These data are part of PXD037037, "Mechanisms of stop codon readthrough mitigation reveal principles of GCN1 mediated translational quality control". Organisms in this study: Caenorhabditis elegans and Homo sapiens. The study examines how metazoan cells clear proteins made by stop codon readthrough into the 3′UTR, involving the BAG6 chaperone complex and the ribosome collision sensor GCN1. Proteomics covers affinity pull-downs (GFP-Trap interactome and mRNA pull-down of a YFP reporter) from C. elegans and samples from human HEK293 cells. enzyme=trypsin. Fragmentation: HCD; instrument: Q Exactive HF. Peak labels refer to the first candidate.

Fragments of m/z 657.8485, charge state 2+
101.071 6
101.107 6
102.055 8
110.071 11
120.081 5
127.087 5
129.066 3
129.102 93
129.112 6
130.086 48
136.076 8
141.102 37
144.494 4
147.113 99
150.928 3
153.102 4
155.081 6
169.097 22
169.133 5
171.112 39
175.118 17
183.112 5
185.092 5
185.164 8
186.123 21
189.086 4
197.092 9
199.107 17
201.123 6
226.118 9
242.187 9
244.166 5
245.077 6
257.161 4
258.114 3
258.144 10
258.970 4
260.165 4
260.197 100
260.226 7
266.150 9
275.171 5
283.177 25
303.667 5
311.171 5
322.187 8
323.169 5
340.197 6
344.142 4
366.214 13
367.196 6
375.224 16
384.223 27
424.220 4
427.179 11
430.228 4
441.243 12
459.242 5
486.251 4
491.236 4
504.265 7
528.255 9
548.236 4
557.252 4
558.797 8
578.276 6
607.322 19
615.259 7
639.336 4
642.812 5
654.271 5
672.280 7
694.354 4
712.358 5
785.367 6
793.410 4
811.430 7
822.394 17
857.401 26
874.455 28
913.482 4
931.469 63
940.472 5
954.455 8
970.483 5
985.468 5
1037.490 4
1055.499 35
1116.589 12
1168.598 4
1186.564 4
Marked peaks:
| m/z | ion |
|---|---|
| 147.113 | y1 |
| 260.197 | y2 |
| 375.224 | y3 |
| 504.265 | y4 |
| 874.455 | y8 |
| 931.469 | y9 |
| 1116.589 | y10 |
| 558.797 | y10++ |
| 607.322 | y11++ |
| 199.107 | b2 |
| 384.223 | b3 |
| 441.243 | b4 |
| 712.358 | b7 |
| 811.430 | b8 |
| 940.472 | b9 |
| 1055.499 | b10 |
| 528.255 | b10++ |
| 129.102 | y1-H2O |
| 130.086 | y1-NH3 |
| 242.187 | y2-H2O |
| 486.251 | y4-H2O |
| 366.214 | b3-H2O |
| 367.196 | b3-NH3 |
| 424.220 | b4-NH3 |
| 694.354 | b7-H2O |
| 1037.490 | b10-H2O |
| 171.112 | a2 |
| 127.087 | int GP-CO |
| 155.081 | int GP |
| 185.092 | int PS |
| 245.077 | int ED |
| 283.177 | int PK[Carbamidomethyl] |
| 340.197 | int PK[Carbamidomethyl]G |
| 344.142 | int VED |
| 615.259 | int PSSVED |
| 101.107 | imm. K |
| 102.055 | imm. E |
Matches:
1. TPK[Carbamidomethyl]GPSSVEDIK (prob. 0.90)
Chemical formula: C56H95N15O21
Theoretical neutral mass: 1313.6827 Da
Error: -0.2 ppm
Bond coverage: 9 of 11
Species: Homo sapiens